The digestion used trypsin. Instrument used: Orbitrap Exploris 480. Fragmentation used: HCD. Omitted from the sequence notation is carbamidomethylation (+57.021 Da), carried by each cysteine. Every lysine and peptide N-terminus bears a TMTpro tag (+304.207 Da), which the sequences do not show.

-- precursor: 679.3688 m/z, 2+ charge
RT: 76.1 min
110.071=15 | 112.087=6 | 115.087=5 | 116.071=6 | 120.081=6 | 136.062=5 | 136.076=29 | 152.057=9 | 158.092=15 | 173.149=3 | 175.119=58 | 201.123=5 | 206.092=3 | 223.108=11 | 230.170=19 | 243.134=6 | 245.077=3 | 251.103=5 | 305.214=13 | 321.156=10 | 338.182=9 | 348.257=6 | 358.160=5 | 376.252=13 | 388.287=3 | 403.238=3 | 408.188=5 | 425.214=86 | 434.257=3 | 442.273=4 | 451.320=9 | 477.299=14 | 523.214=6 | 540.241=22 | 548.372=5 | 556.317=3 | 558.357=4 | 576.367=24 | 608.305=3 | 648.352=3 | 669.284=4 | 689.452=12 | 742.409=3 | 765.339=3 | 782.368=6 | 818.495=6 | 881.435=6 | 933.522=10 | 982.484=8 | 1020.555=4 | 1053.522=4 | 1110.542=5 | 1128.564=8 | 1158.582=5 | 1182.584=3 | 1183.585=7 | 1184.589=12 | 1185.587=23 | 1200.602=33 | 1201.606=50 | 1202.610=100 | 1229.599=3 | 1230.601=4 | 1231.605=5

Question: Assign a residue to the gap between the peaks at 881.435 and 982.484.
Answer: A gap of 101.049 fits threonine (T), residue mass 101.048.

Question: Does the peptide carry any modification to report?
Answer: None.

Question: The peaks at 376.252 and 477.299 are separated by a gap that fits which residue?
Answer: It works out to 101.047, which fits threonine (T) (residue mass 101.048).

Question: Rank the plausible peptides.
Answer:
  ATVLEDSYR [99%]

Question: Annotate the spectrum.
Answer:
- y1+, 175.119
- y2+, 338.182
- y3+, 425.214
- y4+, 540.241
- y5+, 669.284
- y6+, 782.368
- y7+, 881.435
- y8+, 982.484
- b1+, 376.252
- b2+, 477.299
- b3+, 576.367
- b4+, 689.452
- b5+, 818.495
- b6+, 933.522
- b7+, 1020.555
- y1-NH3+, 158.092
- y2-NH3+, 321.156
- y3-NH3+, 408.188
- y4-NH3+, 523.214
- y6-NH3+, 765.339
- b3-H2O+, 558.357
- a1+, 348.257
- a3+, 548.372
- int(TV), 201.123
- int(SY-CO), 223.108
- int(LE), 243.134
- int(ED), 245.077
- int(SY), 251.103
- int(LED), 358.160
- R-NH3 immonium, 112.087
- Y immonium, 136.076
- whole tag, 305.214